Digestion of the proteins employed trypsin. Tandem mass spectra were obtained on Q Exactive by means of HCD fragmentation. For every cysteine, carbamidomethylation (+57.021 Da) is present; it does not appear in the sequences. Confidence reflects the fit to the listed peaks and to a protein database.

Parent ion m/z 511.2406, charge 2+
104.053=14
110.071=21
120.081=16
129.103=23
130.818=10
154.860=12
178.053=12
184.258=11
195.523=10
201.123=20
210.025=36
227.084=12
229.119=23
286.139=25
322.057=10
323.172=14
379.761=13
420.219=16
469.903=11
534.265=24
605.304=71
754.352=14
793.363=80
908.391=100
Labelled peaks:
y9+: 908.39
y8+: 793.36
y6+: 605.30
b3+: 286.14
y5+: 534.27
b2+: 229.12
a2+: 201.12
y4+: 420.22
imm(M): 104.05
Possible identities:
1. IDGMANSASR, probability 0.99
Formula: C39H68N14O16S; Error: +0.8 ppm